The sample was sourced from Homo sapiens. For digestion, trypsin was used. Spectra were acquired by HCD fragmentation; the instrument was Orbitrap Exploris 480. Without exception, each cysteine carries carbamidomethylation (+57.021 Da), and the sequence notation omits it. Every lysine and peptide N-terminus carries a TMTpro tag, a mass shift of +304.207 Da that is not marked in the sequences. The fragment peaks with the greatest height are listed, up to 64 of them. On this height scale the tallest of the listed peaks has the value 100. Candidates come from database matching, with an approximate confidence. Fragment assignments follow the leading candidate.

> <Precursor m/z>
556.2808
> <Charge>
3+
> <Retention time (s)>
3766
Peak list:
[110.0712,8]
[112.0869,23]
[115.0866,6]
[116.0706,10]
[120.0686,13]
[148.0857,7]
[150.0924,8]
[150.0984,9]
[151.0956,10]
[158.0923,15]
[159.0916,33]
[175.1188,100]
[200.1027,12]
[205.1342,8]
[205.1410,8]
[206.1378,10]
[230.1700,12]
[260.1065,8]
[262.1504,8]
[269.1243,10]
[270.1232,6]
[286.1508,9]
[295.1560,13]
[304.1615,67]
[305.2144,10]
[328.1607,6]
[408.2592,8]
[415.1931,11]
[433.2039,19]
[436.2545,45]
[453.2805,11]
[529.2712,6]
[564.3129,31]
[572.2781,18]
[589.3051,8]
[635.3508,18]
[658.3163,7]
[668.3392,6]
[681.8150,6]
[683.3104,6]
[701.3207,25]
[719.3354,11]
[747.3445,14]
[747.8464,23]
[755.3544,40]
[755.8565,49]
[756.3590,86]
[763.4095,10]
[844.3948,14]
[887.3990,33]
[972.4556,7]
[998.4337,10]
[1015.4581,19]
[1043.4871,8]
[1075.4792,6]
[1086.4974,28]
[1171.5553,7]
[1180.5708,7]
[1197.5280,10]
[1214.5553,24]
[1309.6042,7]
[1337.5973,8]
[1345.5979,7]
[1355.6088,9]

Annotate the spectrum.
y1 (175.1188), y2 (304.1615), y3 (433.2039), y4 (589.3051), y4(2+) (295.1560), b1 (436.2545), b2 (564.3129), b3 (635.3508), b4 (763.4095), y1-NH3 (158.0923), y2-H2O (286.1508), y3-H2O (415.1931), y4-NH3 (572.2781), y5-NH3 (701.3207), y6-NH3 (887.3990), y7-NH3 (1015.4581), y8-NH3 (1086.4974), y9-NH3 (1214.5553), a1 (408.2592), int QA (200.1027), int QAQ (328.1607), imm R-NH3 (112.0869), imm W (159.0916), whole tag (305.2144)

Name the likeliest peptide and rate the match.
#1 MQAQWEREER, almost certain, 99%